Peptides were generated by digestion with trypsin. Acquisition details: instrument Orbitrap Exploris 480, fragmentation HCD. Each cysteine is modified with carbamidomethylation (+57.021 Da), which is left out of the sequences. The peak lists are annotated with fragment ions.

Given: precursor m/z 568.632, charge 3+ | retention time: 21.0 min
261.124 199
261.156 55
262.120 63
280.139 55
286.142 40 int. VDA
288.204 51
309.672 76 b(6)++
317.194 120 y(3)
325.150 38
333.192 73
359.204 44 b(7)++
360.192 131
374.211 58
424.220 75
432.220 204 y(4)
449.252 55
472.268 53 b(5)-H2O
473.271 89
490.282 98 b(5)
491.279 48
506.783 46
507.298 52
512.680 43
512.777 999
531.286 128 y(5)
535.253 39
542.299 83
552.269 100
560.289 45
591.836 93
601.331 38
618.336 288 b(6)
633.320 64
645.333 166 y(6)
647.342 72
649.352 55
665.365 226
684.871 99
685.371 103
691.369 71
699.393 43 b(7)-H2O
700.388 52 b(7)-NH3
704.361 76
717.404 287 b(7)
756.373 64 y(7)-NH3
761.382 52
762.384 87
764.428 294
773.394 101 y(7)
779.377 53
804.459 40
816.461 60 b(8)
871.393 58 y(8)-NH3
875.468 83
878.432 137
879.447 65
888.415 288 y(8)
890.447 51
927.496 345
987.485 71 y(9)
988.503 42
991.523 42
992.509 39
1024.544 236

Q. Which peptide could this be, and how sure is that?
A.
- HPGVVQVVDQNVDAAR | confident